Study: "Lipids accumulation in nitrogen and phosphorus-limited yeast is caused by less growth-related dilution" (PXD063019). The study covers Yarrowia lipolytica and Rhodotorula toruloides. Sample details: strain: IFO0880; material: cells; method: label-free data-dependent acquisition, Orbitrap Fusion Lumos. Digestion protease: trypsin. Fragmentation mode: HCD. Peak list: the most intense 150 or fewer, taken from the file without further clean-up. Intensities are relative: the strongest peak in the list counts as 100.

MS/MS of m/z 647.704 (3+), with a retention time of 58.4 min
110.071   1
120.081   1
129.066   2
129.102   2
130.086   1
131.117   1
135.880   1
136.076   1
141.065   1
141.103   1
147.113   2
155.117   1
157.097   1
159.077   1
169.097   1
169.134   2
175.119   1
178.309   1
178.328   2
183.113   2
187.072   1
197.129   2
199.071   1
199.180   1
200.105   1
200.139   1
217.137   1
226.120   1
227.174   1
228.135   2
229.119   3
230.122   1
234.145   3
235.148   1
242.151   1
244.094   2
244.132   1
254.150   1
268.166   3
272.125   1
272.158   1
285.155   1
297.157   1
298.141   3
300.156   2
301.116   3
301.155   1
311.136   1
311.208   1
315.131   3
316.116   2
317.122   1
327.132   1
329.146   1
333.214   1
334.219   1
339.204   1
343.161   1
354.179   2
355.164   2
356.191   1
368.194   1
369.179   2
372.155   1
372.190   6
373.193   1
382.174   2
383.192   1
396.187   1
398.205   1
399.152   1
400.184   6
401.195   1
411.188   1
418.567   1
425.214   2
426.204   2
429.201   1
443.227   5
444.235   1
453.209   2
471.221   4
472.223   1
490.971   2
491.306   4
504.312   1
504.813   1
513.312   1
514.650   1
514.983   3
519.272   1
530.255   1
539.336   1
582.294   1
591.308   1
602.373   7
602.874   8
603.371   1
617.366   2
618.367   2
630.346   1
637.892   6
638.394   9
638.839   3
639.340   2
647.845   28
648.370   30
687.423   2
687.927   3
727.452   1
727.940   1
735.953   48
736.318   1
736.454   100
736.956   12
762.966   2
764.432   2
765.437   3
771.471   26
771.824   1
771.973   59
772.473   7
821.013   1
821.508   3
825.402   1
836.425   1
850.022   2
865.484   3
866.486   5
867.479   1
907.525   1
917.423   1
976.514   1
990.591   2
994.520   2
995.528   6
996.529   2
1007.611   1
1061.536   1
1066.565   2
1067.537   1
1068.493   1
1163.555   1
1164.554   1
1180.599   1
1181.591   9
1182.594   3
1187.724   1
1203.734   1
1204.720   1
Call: GADGVAPVAPVPVAARPLGAR
Probability: 0.99
Elemental formula: C86H145N27O24; Intensity explained: 29%; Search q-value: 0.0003; From protein: BY PROTMAP: gi|647395273|emb|CDR36563.1| RHTO0S02e03840g1_1 [Rhodosporidium toruloides] (FGENESH: predicted gene_8.389, A0A0K3CI80); Termini: one end was not made by the enzyme; Residues the ladder does not order: G1-A2, P10-V11, P12-R16, P17-A20
Annotation: y1 at 175.119, y5 at 513.312, y10 at 1007.611, y10++ at 504.312, y12 at 1203.734, y12++ at 602.373, y13++ at 637.892, y14++ at 687.423, y15++ at 735.953, y16++ at 771.471, y17++ at 821.013, b2 at 129.066, b3 at 244.094, b4 at 301.116, b5 at 400.184, b6 at 471.221, y10-NH3 at 990.591, b5-H2O at 382.174, b6-H2O at 453.209, a5 at 372.190, a6 at 443.227, internal-GVA at 228.135, internal-VAA at 242.151, internal-VAP at 268.166, internal-DGV at 272.125, internal-APVA at 339.204, internal-ADGV at 343.161, a5 iso1 at 373.193, b6 iso1 at 472.223, y10++ iso1 at 504.813, y12++ iso1 at 602.874, y12++ iso2 at 603.371, y13++ iso1 at 638.394, y14++ iso1 at 687.927